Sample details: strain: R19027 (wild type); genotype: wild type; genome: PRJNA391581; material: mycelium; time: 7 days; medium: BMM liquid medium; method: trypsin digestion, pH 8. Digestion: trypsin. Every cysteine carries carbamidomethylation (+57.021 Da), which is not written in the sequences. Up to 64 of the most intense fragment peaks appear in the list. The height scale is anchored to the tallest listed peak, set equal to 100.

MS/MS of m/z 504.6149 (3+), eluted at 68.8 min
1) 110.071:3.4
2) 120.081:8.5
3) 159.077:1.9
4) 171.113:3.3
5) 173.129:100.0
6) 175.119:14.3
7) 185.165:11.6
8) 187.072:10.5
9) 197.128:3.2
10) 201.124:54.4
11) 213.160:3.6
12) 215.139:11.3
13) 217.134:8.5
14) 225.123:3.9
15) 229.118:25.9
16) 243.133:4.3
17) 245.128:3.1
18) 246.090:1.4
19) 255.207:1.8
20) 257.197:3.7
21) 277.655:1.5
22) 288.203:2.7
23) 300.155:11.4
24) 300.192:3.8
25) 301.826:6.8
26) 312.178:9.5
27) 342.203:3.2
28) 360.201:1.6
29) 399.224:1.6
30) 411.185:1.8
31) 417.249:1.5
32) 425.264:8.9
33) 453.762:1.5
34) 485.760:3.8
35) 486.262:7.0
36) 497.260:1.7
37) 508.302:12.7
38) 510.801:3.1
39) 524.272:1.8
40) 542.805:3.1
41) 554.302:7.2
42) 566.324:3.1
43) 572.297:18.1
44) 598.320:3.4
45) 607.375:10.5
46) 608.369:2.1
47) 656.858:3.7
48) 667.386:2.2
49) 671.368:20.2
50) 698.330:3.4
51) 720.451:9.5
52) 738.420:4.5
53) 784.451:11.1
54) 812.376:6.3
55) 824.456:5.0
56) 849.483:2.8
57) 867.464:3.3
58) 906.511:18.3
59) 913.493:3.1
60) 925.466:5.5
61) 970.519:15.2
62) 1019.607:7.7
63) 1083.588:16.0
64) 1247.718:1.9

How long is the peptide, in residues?
Peptide length = 13 residues.

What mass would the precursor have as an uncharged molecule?
1510.823 Da, where the mass equals 3 times (m/z − 1.00728).

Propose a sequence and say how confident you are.
SLVELGELVM[+15.9949]LHR
ID confidence: confident, 99%

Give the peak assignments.
110.07 (imm(H)); 159.08 (internal-GE-CO); 171.11 (internal-LG); 173.13 (a2); 175.12 (y1); 185.17 (internal-LV-CO); 187.07 (internal-GE); 201.12 (b2); 213.16 (internal-LV); 215.14 (internal-EL-CO); 225.12 (internal-EL-H2O); 229.12 (internal-VE); 243.13 (internal-EL); 300.16 (internal-ELG); 300.19 (b3); 312.18 (y2); 342.20 (internal-LVE); 399.22 (internal-VELG); 425.26 (y3); 453.76 (y8-CH4SO++); 485.76 (y8++); 508.30 (y4-CH4SO); 572.30 (y4); 671.37 (y5); 720.45 (y6-CH4SO); 784.45 (y6); 906.51 (y8-CH4SO); 913.49 (y7); 970.52 (y8); 1019.61 (y9-CH4SO); 1083.59 (y9); 1247.72 (y11-CH4SO)